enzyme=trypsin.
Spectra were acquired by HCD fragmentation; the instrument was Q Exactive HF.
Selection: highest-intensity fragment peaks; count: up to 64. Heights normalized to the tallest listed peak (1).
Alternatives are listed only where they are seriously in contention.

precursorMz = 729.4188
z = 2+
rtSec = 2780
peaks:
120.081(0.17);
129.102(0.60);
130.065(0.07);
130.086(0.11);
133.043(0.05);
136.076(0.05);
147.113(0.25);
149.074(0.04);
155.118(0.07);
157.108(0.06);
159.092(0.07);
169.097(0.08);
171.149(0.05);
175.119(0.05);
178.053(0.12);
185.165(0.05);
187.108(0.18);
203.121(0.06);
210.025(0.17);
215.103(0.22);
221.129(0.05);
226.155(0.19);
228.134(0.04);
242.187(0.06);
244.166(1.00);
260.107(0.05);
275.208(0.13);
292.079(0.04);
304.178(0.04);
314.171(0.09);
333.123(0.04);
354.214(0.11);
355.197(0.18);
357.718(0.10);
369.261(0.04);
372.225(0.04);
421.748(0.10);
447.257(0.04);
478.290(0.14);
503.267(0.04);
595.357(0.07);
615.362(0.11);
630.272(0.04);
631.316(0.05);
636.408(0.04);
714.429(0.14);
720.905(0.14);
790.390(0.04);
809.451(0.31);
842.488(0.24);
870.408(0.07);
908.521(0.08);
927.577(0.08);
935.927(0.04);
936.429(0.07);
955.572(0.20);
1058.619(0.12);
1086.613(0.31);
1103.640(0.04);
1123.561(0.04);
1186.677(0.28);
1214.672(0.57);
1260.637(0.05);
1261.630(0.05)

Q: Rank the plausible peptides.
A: RFPTLVQLMQPK 99%

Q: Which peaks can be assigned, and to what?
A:
120.08: immonium F
129.10: y1-H2O+
130.09: y1-NH3+
147.11: y1+
226.16: y2-H2O+
228.13: internal-VQ
244.17: y2+
260.11: internal-MQ
304.18: b2+
354.21: y3-H2O+
355.20: y3-NH3+
357.72: b6++
372.23: y3+
421.75: b7++
478.29: b8++
503.27: y4+
615.36: b5+
714.43: b6+
720.91: parent-NH3++
842.49: b7+
927.58: a8+
955.57: b8+
1058.62: a9+
1086.61: b9+
1186.68: a10+
1214.67: b10+